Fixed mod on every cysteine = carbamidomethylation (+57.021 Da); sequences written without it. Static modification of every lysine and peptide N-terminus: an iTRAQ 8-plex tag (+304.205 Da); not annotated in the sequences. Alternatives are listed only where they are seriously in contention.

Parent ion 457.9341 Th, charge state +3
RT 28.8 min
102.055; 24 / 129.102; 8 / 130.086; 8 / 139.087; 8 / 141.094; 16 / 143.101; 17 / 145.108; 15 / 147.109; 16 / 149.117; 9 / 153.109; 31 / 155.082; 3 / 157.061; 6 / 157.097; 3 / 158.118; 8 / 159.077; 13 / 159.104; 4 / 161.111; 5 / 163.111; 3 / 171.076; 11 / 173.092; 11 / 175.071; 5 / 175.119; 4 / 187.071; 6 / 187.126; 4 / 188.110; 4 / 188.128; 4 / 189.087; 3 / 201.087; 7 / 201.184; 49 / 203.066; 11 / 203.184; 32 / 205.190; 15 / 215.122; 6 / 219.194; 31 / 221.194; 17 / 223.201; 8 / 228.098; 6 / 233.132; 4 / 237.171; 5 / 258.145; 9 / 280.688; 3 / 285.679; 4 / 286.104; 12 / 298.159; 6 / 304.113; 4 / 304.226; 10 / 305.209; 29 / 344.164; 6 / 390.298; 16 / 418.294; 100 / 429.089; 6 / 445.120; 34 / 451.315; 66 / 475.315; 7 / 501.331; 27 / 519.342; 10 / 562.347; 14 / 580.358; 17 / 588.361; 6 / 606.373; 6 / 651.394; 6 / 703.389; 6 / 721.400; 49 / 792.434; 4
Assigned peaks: y1 451.32; y2 580.36; y3 651.39; b1 418.29; b2 519.34; b3 606.37; b4 721.40; b5 792.43; y2-H2O 562.35; b2-H2O 501.33; b3-H2O 588.36; b4-H2O 703.39; a1 390.30; internal TSD-H2O 286.10; internal TSD 304.11; Imm-E 102.06; intact tag 305.21
Assignment: LTSDAEK 0.99
Theoretical neutral mass: 1370.7867 Da
Explained intensity: 44%
Cleavages seen: 6 of 6
Residues the ladder does not order: none

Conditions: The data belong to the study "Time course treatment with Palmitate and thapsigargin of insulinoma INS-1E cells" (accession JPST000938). Sample species: Rattus rattus. Rat INS-1E insulinoma cells were treated with palmitate or thapsigargin over a time course (0, 4, 16, 24 h) in biological duplicate, each set labelled with iTRAQ 8-plex. The study maps the beta-cell proteome response to lipotoxicity and ER stress. Experimental condition: material: INS-1E insulinoma cells; strain: INS-1E. For digestion, trypsin was used. Spectra were recorded on LTQ Orbitrap Velos using HCD fragmentation.